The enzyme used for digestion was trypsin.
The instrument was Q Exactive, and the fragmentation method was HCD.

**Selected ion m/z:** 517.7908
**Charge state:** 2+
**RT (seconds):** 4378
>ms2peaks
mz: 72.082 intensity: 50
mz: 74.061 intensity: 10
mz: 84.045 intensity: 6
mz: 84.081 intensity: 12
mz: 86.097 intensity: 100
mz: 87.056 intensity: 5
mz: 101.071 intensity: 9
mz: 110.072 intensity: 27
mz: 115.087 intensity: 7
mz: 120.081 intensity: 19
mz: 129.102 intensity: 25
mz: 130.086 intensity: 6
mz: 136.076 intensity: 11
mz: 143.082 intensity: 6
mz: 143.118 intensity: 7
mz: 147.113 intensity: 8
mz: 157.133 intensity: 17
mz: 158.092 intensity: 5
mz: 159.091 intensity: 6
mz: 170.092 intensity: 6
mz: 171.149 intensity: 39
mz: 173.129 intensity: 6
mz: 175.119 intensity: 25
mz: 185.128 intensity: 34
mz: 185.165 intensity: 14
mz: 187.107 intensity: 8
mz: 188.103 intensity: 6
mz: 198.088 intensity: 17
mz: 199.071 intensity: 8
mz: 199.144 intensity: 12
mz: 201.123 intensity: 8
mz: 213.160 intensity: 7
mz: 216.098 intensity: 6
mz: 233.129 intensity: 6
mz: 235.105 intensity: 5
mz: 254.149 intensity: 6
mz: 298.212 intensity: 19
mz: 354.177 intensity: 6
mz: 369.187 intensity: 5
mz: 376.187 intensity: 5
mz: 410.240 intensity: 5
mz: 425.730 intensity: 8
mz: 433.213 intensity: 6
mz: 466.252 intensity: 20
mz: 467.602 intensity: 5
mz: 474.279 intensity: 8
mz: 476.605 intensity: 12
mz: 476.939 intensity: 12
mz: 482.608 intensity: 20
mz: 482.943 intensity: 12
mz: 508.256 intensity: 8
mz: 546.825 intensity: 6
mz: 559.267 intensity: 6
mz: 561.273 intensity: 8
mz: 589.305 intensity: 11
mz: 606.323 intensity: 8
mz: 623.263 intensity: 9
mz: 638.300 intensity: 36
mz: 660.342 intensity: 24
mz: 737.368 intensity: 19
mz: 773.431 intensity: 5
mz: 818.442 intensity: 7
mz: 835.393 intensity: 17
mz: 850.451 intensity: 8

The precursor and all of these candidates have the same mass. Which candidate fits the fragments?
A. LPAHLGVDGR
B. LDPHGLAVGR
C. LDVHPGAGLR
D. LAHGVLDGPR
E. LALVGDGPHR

Answer: E (LALVGDGPHR).

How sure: very high
Peaks accounted for: 72.08 = imm. V | 86.10 = imm. L/I | 110.07 = imm. H | 157.13 = a2 | 158.09 = y1-NH3 | 175.12 = y1 | 185.13 = b2 | 185.17 = LV-CO internal | 213.16 = LV internal | 298.21 = b3 | 369.19 = y7^2 | 425.73 = y8^2 | 466.25 = y4 | 638.30 = y6 | 737.37 = y7 | 850.45 = y8